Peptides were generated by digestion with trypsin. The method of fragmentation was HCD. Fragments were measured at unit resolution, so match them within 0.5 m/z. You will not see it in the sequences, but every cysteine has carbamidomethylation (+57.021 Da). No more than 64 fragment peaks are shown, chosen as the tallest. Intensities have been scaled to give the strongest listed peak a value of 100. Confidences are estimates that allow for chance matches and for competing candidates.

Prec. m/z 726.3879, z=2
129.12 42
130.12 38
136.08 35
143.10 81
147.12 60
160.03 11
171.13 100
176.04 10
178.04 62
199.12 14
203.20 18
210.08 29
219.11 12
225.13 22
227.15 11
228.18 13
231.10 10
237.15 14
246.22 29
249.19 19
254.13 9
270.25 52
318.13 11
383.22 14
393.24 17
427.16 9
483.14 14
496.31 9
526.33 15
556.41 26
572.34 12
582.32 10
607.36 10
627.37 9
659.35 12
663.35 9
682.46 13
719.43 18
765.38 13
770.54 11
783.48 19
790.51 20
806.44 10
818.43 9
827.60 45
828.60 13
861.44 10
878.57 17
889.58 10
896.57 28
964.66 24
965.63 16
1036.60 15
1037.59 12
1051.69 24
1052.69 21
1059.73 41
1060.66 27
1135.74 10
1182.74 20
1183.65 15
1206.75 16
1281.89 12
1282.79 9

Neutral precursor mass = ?
1450.761 Da, where the mass equals 2 times (m/z − 1.00728).

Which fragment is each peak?
129.12  y1-H2O
136.08  Imm-Y
143.10  a2
147.12  y1
171.13  b2
228.18  y2-H2O
246.22  y2
270.25  b3
383.22  b4-H2O
393.24  y3
483.14  y8++
526.33  y9++
556.41  y4
607.36  b6-H2O
682.46  b7
765.38  b8-H2O
770.54  y6
783.48  b8
827.60  y7
828.60  y7 M+1
878.57  b9-H2O
896.57  b9
964.66  y8
965.63  y8 M+1
1051.69  y9
1052.69  y9 M+1
1059.73  b10
1060.66  b10 M+1
1182.74  y10
1183.65  y10 M+1
1206.75  b11
1281.89  y11
1282.79  y11 M+1

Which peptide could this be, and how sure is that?
AVVMSHGTLYFVK (99%)

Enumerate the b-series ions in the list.
b2, b3, b7, b8, b9, b10 and b11.

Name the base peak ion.
Ion b2 is the peak at m/z 171.13: the first 2 residues (AV), charge 1+.

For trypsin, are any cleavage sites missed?
The peptide contains none.